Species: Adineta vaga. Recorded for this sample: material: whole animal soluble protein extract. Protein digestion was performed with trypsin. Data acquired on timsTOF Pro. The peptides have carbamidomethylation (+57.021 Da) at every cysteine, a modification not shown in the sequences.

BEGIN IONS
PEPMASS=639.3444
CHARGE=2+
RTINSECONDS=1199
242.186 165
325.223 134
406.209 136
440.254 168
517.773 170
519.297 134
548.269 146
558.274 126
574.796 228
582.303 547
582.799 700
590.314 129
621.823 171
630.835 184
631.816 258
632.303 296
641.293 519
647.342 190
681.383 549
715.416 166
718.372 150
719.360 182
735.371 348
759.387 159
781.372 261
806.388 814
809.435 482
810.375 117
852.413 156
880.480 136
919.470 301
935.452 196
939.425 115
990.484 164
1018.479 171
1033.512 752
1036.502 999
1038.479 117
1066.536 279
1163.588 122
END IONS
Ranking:
1. IKTEASEIMQK | firm
Mods: none
Monoisotopic mass: 1276.6697 Da
Precursor mass error: +3.6 ppm
Share of listed intensity explained: 30%
Bonds covered: 6 of 10
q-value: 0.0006
Residues whose order the peaks leave open: E4-A5, S6-E7, M9-K11
Assigned peaks: 1036.502 y9, 582.799 y10²⁺, 735.371 y6, 935.452 y8, 630.835 parent-NH3²⁺, 1018.479 y9-H2O, 242.186 b2, 759.387 b7, 406.209 y3, 325.223 b3-H2O, 519.297 y4
Further peaks fit a co-eluting peptide: LPDAAQGAQHIR/2 at m/z 638.84, with 681.383 y6, 809.435 y7, 880.480 y8, 1066.536 y10, 1163.588 y11